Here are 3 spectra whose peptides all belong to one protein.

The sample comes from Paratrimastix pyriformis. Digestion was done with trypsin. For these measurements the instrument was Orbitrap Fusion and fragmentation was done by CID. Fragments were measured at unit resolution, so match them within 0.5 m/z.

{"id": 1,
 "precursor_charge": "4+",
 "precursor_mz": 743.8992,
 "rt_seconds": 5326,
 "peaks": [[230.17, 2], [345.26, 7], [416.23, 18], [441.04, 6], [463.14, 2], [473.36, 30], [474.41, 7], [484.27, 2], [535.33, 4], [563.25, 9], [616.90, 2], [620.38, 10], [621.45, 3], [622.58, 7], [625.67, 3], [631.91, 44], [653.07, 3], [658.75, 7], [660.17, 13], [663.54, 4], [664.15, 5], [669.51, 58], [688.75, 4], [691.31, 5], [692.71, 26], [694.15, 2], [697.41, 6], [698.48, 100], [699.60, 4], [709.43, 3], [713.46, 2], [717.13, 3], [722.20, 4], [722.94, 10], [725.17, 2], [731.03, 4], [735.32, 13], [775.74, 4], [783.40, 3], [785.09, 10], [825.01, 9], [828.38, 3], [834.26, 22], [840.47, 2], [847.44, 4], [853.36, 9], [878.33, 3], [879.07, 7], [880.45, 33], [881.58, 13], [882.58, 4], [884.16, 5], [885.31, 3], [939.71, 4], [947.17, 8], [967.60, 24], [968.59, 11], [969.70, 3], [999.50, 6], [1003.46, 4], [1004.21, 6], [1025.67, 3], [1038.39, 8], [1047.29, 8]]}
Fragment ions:
473.36 → y2
620.38 → y3
783.40 → y4
880.45 → y5
967.60 → y6
484.27 → y6++
717.13 → y10++
853.36 → y19+++
416.23 → b2
999.50 → b8
947.17 → b14++
631.91 → b14+++
669.51 → b15+++
1047.29 → b16++
785.09 → b18+++
834.26 → b19+++
698.48 → b5 or b16+++
1038.39 → b16-H2O++ or b16-NH3++
474.41 → y2 iso1
621.45 → y3 iso1
881.58 → y5 iso1
968.59 → y6 iso1
Possible peptides:
- (tmt)-ADPNAADDSK(tmt)PTNHLSPYFPK(tmt) (confidence 0.99)

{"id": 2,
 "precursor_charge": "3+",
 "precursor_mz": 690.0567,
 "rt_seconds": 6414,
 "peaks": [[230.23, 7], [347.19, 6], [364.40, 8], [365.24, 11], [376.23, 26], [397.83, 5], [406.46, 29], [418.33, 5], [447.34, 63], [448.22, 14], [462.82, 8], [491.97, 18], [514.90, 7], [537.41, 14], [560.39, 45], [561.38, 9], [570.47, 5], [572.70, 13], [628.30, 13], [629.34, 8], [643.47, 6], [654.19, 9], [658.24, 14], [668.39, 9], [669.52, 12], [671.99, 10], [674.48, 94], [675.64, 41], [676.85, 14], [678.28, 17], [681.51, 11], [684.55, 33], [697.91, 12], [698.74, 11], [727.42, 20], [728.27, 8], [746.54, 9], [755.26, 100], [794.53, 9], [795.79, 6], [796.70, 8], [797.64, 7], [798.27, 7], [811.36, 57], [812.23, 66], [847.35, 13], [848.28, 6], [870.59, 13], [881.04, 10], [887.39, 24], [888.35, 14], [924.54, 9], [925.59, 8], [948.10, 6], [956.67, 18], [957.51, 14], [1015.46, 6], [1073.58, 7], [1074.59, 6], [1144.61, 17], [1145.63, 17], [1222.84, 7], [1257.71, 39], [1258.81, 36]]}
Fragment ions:
376.23 → y1
447.34 → y2
560.39 → y3
674.48 → y4
406.46 → y5++
924.54 → y6
462.82 → y6++
870.59 → y13++
628.30 → b4
727.42 → b5
364.40 → b5++
887.39 → b6
1073.58 → b7
537.41 → b7++
1144.61 → b8
572.70 → b8++
1257.71 → b9
697.91 → b10++
755.26 → b11++
847.35 → b13++
794.53 → y5-NH3
811.36 → y5 or b12++
448.22 → y2 iso1
561.38 → y3 iso1
675.64 → y4 iso1
728.27 → b5 iso1
888.35 → b6 iso1
1258.81 → b9 iso1
Possible peptides:
- (tmt)-VANNVC(cam)WALHNIAK(tmt) (confidence 0.99)

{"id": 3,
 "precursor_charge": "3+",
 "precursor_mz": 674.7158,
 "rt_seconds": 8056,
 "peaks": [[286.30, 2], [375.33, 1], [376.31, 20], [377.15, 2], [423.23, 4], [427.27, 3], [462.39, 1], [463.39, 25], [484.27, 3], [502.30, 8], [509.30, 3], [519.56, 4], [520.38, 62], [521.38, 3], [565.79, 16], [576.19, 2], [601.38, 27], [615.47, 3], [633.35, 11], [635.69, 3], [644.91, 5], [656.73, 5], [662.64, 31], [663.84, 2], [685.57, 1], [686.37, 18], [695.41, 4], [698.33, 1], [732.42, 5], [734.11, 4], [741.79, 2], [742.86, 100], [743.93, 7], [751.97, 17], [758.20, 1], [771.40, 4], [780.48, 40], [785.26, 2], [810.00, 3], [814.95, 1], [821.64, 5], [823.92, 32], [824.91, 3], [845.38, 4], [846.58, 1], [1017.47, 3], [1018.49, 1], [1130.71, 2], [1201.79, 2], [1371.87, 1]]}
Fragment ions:
376.31 → y1
463.39 → y2
520.38 → y3
821.64 → y6
732.42 → b5
845.38 → b6
1017.47 → b8
509.30 → b8++
1130.71 → b9
565.79 → b9++
601.38 → b10++
644.91 → b11++
751.97 → b13++
780.48 → b14++
823.92 → b15++
502.30 → y3-H2O
742.86 → b13-H2O++
771.40 → b14-H2O++
633.35 → y4 or b4
686.37 → b12-H2O++ or y12-H2O++
377.15 → y1 iso1
521.38 → y3 iso1
1018.49 → b8 iso1
Possible peptides:
- (tmt)-SC(cam)VGVIGDLASTLGSK(tmt) (confidence 0.99)

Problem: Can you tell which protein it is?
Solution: Importin subunit beta-1 (PAPYR_1451, A0ABQ8USY4).

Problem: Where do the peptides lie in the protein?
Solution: VANNVCWALHNIAK (466-479), ADPNAADDSKPTNHLSPYFPK (480-500), SCVGVIGDLASTLGSK (802-817).

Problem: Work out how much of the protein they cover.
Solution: They cover 51 of 856 residues (6%).